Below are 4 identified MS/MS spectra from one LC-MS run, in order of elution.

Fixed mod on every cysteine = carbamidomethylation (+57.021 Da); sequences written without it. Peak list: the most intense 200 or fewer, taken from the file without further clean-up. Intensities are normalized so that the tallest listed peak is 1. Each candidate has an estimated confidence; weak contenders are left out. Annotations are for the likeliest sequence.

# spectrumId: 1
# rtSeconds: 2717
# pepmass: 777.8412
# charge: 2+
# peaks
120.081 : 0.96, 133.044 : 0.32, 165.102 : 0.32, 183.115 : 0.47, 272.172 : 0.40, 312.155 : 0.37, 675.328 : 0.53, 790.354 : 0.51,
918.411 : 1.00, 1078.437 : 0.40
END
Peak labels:
ion	m/z
y2 +PR	272.172
y6	675.328
y7 +D	790.354
y9 +GA	918.411
y10 +C	1078.437
b2-H2O	183.115
b3-H2O	312.155
immonium F	120.081
immonium C(cam)	133.044
Rank 1: ISEFCGADAATCPR
How sure: 90%
Lower-ranked matches: nothing close

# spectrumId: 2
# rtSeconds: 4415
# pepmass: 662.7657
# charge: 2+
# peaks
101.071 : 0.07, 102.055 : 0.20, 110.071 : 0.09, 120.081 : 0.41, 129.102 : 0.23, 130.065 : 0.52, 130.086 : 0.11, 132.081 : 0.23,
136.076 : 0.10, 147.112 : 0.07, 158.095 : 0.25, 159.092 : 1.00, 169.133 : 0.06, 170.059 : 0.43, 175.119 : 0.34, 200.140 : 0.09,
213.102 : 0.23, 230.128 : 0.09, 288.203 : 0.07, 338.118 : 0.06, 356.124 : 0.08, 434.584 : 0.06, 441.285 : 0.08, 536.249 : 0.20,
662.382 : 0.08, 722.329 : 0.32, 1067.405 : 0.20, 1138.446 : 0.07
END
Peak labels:
ion	m/z
y1 +R	175.119
y4 +MTE	536.249
y5 +W	722.329
y8 +DDD	1067.405
y9 +A	1138.446
a2	230.128
immonium E	102.055
immonium W	159.092
Rank 1: WADDDWMTER
How sure: 99%
Lower-ranked matches: nothing close

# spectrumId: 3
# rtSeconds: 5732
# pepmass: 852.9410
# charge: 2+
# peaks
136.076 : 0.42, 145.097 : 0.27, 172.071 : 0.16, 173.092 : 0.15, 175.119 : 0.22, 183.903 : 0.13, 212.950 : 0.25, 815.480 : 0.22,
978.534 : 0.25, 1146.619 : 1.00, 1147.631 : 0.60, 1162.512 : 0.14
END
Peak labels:
ion	m/z
y1 +R	175.119
y6	815.480
y7 +Y	978.534
y9 +PA	1146.619
b2 +TA	173.092
a2	145.097
internal NG	172.071
immonium Y	136.076
y9 iso1	1147.631
Rank 1: TANGTNPAYIEWLVR
How sure: 90%
Lower-ranked matches: nothing close

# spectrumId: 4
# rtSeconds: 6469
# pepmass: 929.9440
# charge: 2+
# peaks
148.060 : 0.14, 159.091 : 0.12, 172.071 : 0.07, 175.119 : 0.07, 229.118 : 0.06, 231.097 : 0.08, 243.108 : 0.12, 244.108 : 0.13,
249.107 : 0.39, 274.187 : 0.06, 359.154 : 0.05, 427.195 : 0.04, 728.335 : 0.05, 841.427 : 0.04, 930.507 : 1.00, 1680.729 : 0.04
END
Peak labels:
ion	m/z
y1 +E	148.060
y2 +T	249.107
b2 +WG	244.108
b7	728.335
y2-H2O	231.097
y4-H2O	359.154
internal NG	172.071
internal VE	229.118
internal NGA	243.108
immonium W	159.091
Rank 1: WGVEQGAIDAIDINGATE
How sure: 90%
Lower-ranked matches: nothing close

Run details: The analysed material came from Microbacterium sp. LEw-1055. Conditions of this sample: strain: Viu22. The peptides come from proteins digested with trypsin. MS/MS acquired on Q Exactive HF.